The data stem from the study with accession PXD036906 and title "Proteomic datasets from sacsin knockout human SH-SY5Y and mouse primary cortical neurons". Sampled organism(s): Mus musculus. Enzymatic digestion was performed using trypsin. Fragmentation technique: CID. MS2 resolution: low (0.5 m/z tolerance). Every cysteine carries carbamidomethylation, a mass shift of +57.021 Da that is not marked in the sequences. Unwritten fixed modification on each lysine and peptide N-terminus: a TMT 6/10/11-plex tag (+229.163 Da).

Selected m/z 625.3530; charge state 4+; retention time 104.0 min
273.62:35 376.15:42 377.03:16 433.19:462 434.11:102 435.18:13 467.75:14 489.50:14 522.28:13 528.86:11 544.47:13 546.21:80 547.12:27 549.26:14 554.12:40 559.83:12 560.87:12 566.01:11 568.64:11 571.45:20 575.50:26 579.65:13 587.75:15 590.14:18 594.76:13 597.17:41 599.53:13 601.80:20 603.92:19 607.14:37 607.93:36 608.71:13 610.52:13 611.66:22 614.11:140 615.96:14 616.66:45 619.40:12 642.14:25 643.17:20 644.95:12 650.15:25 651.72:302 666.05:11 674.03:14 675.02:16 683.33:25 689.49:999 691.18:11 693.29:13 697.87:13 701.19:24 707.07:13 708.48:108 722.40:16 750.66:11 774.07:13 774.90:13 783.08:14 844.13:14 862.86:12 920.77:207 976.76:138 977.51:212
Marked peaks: y3^2+ 273.62; y1 376.15; y2 433.19; y2 isotope 434.11; y3 546.21; y3 isotope 547.12; y10^2+ 701.19; b13^2+ 920.77; b14^2+ 977.51
Call: VSYLEIYNEEVRDLLGK [very strong, 98%]
Modifications: only the fixed ones; Formula: C108[13C]8H186N24[15N]2O34; Mass error: -0.2 ppm; Share of listed intensity explained: 32%; Protein: Kinesin-like protein KIF3A (Kif3a, P28741); Residues: 147-163